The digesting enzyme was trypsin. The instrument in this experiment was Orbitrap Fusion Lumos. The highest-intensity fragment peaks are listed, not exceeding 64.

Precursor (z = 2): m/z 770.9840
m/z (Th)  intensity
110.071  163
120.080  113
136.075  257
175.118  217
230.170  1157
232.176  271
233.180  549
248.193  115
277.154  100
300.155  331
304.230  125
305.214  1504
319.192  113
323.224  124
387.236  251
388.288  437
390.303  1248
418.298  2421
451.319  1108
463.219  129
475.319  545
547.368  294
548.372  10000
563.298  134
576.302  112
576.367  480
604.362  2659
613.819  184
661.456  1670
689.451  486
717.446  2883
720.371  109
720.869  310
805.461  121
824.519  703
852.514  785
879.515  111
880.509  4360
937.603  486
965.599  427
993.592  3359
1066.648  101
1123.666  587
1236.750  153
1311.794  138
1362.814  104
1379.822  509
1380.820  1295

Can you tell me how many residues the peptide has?
Number of residues: 8.

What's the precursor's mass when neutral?
By the relation M = (m/z − 1.00728) × 2, M is 1539.953 Da.

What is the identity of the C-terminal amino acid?
K, lysine.

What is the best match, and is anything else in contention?
[TMTpro]-IGELYLPK[TMTpro] (near certain)

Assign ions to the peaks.
136.075,immonium Y
277.154,int LY
300.155,int GEL
305.214,cleaved tag
390.303,a1
418.298,b1
451.319,y1
463.219,int GELY
475.319,b2
548.372,y2
576.367,a3
604.362,b3
661.456,y3
689.451,a4
717.446,b4
824.519,y4
852.514,a5
880.509,b5
937.603,y5
965.599,a6
993.592,b6
1066.648,y6
1123.666,y7

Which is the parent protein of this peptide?
Serine protease inhibitor A3M (Serpina3m, Q03734), residues 306 to 313.

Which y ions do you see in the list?
y1, y2, y3, y4, y5, y6 and y7.

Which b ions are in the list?
b1, b2, b3, b4, b5 and b6.